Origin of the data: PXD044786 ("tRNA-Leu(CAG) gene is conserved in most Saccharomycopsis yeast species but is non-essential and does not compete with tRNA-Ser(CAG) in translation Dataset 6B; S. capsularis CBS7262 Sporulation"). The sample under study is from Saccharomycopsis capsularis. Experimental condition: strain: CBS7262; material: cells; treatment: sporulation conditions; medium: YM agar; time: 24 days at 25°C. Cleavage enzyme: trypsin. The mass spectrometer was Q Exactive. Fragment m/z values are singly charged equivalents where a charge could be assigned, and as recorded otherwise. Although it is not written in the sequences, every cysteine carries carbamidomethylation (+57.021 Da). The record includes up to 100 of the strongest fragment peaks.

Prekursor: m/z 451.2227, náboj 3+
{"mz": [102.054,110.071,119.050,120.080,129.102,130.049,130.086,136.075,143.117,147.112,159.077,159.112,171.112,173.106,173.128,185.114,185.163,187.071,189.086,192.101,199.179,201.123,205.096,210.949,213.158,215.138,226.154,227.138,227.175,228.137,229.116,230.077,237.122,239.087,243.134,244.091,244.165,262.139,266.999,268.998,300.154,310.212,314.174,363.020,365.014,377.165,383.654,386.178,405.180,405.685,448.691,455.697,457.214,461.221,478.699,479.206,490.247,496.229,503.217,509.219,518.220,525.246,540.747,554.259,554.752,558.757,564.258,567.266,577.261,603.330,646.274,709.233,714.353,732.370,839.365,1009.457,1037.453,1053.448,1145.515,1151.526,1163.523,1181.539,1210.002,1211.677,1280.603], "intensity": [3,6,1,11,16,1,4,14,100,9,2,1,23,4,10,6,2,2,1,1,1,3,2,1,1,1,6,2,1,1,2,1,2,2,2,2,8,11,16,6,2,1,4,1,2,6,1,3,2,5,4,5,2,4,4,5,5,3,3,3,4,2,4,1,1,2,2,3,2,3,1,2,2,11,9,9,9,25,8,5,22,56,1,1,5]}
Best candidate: AVGGEVGASSALAPK + a calcium ion in place of two protons (+37.947 Da) (site open) - 35%
Neutral mass: 1350.646 Da
Peak identities:
143.117,a2
1181.539,y13
171.112,b2
1163.523,y13-H2O
129.102,y1-H2O
147.112,y1
1037.453,b12
1009.457,a12
244.165,y2
226.154,y2-H2O
1280.603,y14
130.086,y1-NH3
159.077,int AS
525.246,y11-H2O^2
227.138,y2-NH3
228.137,b3
554.259,y12-NH3^2